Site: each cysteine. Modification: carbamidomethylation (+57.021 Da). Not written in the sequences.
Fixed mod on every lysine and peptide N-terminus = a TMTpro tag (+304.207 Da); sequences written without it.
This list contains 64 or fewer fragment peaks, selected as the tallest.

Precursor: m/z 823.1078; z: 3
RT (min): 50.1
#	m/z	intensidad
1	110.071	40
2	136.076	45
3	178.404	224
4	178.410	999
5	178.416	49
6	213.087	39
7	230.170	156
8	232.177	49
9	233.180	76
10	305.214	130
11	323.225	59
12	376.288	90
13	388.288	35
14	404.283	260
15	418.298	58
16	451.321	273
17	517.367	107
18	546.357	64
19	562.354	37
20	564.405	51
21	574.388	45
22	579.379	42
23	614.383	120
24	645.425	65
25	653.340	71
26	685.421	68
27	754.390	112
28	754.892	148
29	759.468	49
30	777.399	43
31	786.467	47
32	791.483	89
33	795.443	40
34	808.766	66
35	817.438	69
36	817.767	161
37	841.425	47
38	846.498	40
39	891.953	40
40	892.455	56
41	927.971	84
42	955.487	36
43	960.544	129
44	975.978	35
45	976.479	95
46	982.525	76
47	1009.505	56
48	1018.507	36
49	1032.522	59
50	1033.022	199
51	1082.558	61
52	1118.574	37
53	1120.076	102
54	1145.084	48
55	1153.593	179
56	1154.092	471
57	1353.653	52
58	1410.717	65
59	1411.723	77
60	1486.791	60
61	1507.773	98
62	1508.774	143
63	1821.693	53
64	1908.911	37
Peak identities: y1+ 451.321 | b1+ 404.283 | parent-NH3+++ iso1 817.767 | y10++ iso1 754.892 | y10+ iso1 1508.774 | intact tag 305.214 | b7+ 960.544 | y2+ 614.383 | y10++ 754.390 | b2+ 517.367 | y10+ 1507.773 | a1+ 376.288 | y9+ iso1 1411.723 | parent-NH3+++ 817.438 | y3+ 685.421 | y9+ 1410.717 | b4+ 645.425 | y16++ 1032.522 | b5+ 759.468 | y4+ 786.467 | b3+ 574.388 | Imm-Y 136.076 | b6+ 846.498 | y15++ 975.978
Possible identities: {"VLGANSNPPEFTQTAYK with a sodium ion in place of a proton (+21.982 Da); the site is not settled": "90%"}
Protein: Protocadherin Fat 1 (FAT1, Q14517)
Protein positions: 453-469
Species: Homo sapiens

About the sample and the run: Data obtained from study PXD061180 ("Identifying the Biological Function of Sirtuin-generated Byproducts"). The sample was obtained from Homo sapiens. Experimental condition: strain: HCT116; material: cell lysate; extract: soluble fraction after 48-58 °C heat gradient; multiplexed treatments: water control, O-acetyl-ADP-ribose, ADP-ribose, nicotinamide, NAD, AMP (1 mM each). Protein digestion was performed with trypsin. Instrument = Orbitrap Fusion Lumos; fragmentation = HCD.